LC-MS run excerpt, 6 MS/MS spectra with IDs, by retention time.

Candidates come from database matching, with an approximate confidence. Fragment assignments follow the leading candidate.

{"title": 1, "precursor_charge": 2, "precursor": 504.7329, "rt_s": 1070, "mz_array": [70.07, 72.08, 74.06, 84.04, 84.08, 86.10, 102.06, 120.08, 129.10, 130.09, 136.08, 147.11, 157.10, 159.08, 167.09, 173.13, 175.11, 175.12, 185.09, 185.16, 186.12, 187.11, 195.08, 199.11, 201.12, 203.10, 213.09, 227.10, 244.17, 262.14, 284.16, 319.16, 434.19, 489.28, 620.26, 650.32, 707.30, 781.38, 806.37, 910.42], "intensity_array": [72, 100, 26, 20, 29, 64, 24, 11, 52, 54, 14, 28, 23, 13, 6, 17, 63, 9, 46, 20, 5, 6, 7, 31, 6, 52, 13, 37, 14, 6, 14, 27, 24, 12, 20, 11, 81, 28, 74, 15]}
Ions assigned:
  72.08 imm V
  74.06 a1
  84.08 imm K-17
  129.10 y1-18
  130.09 y1-17
  147.11 y1
  173.13 int(TV-28)
  175.11 a2
  185.09 b2-18
  187.11 int(VS)
  201.12 int(TV)
  203.10 b2
  262.14 y2
  284.16 b3-18
  319.16 y3
  434.19 y4
  707.30 y6
  806.37 y7
Proposed peptide: TTVSWDGDK
How sure: 0.99
Error: -4.7 ppm
Bond coverage: 6 of 8
Taxon: Homo sapiens
Order not shown by the fragments: S4-W5

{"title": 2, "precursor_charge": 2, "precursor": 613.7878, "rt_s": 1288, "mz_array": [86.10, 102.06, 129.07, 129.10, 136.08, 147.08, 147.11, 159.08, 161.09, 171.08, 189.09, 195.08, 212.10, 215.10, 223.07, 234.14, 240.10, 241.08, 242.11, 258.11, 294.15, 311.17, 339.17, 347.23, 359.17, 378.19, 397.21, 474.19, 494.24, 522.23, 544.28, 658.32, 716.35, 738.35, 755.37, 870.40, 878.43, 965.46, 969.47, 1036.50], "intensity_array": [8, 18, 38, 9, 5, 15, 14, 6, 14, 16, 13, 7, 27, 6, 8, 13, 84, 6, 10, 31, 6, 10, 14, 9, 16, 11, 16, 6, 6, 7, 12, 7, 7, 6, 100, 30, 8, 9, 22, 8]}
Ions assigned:
  102.06 a1
  129.10 y1-18
  136.08 imm Y
  147.11 y1
  212.10 int(PN)
  215.10 int(VD)
  234.14 y2
  240.10 b2-18
  241.08 b2-17
  258.11 b2
  339.17 b3-18
  359.17 int(PNF)
  378.19 y6^2+
  397.21 y3
  474.19 int(DPNF)
  522.23 int(PNFY)
  544.28 y4
  658.32 y5
  738.35 y6-17
  755.37 y6
  870.40 y7
  969.47 y8
Proposed peptide: EQVDPNFYSK
How sure: 0.99
Error: -0.4 ppm
Bond coverage: 8 of 9
Taxon: Homo sapiens
Order not shown by the fragments: E1-Q2
Apparently also in the isolation window: TSASGDEMVSLK [z=2] - b2 189.09, y3 347.23, y8 878.43, y9 965.46, y10 1036.50

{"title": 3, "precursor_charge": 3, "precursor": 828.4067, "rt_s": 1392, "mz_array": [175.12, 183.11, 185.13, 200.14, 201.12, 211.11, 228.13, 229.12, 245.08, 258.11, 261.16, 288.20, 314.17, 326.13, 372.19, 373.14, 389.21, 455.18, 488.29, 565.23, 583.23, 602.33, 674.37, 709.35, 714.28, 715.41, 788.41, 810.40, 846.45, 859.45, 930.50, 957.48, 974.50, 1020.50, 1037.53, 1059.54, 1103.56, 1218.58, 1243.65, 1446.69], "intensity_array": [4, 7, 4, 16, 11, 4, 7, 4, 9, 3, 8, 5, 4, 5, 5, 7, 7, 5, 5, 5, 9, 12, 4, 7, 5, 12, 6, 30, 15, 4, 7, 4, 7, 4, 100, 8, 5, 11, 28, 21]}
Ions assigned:
  200.14 int(LN-28)
  201.12 int(EV-28)
  211.11 int(EV-18)
  228.13 int(LN)
  229.12 int(EV)
  245.08 int(DE)
  258.11 int(EQ)
  261.16 y2
  372.19 y3-17
  373.14 int(DEQ)
  389.21 y3
  488.29 y4
  602.33 y5
  715.41 y6
  846.45 y7
  957.48 y8-17
  974.50 y8
  1020.50 b8-17
  1037.53 b8
  1103.56 y9
  1218.58 y10
  1446.69 y12
Proposed peptide: (+43.01)-FRGRMSMKEVDEQMLNVQNK
How sure: 0.99
Error: +4.2 ppm
Bond coverage: 10 of 19
Order not shown by the fragments: F1-K8, E9-V10, N19-K20

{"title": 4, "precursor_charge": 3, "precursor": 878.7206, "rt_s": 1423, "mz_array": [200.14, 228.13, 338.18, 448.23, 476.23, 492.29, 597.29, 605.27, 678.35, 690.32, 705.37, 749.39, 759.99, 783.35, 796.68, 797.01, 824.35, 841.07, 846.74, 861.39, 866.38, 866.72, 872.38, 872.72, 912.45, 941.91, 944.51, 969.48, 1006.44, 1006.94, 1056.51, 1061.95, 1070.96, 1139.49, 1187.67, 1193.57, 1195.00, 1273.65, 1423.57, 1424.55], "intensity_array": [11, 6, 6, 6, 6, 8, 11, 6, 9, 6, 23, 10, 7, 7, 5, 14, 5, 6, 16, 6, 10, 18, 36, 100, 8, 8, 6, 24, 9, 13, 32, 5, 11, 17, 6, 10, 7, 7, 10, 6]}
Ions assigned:
  200.14 a2
  228.13 b2
  338.18 b3-18
  476.23 b4-17
  492.29 y4
  597.29 y11^2+
  605.27 b5-17
  678.35 y6
  690.32 y13^2+
  749.39 y7
  759.99 y21^3+
  783.35 y15^2+
  872.38 prec-18^3+
  872.72 prec-17^3+
  912.45 y8
  941.91 y18^2+
  969.48 y9
  1006.44 y19^2+
  1006.94 y19^2+ 13C
  1056.51 y10
  1061.95 y20-18^2+
  1070.96 y20^2+
  1139.49 y21^2+
  1193.57 y11
  1195.00 y22-17^2+
  1423.57 b13-17
Proposed peptide: QVQHEESTEGEADHSGYAGELGFR with an M+1 precursor
How sure: 0.90
Bond coverage: 14 of 23
Taxon: Homo sapiens
Order not shown by the fragments: Q1-V2, S7-E9, G10-E11, A12-D13, G19-E20, L21-R24

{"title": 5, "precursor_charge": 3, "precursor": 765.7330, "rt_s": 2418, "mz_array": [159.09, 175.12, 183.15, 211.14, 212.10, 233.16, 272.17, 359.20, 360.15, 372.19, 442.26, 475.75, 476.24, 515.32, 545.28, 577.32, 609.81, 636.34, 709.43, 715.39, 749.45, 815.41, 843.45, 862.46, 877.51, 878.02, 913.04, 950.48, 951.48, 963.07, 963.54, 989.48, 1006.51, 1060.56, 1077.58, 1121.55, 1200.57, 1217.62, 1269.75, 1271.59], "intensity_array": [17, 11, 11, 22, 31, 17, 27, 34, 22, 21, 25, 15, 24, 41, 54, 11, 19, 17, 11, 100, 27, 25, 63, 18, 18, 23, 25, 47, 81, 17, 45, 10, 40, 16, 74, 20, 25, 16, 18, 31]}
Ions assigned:
  159.09 imm W
  175.12 y1
  183.15 int(PL-28)
  211.14 int(PL)
  212.10 int(NP)
  272.17 y2
  359.20 y3
  442.26 b3
  545.28 y4
  636.34 b11-17^2+
  715.39 y6
  749.45 b6
  843.45 y7
  963.54 b8
  989.48 y8-17
  1006.51 y8
  1060.56 b9-17
  1077.58 b9
  1200.57 y10-17
  1217.62 y10
Proposed peptide: VWRPPLVDNPNYQGIWSPR with an M+1 precursor
How sure: 0.90
Bond coverage: 11 of 18
Taxon: Homo sapiens
Order not shown by the fragments: V1-R3, P4-L6, V7-D8, P10-N11, G14-I15

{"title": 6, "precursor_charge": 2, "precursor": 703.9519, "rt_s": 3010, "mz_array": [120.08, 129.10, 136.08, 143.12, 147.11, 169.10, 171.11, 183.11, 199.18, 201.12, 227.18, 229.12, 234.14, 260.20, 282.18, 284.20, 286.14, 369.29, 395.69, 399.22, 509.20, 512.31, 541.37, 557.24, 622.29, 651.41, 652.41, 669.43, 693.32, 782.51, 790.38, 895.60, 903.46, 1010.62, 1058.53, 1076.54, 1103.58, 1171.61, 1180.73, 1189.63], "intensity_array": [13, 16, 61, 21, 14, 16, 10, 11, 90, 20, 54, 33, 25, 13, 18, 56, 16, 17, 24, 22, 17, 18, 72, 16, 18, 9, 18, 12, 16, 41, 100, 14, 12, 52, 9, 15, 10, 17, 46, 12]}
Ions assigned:
  129.10 y1-18
  143.12 int(LG-28)
  147.11 y1
  169.10 int(PA)
  171.11 int(LG)
  199.18 a2
  201.12 int(ID-28)
  227.18 b2
  229.12 int(ID)
  260.20 y2
  282.18 int(PAI)
  284.20 b3
  286.14 int(GID)
  399.22 int(LGID)
  512.31 b5
  541.37 y5
  652.41 y6-17
  669.43 y6
  782.51 y7
  895.60 y8
  1010.62 y9
  1180.73 y11
Proposed peptide: LLGIDILQPAIIK
How sure: 0.99
Error: -1.1 ppm
Bond coverage: 9 of 12
Taxon: Homo sapiens
Order not shown by the fragments: P9-I11

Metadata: This one is from Homo sapiens. Fragmentation | HCD.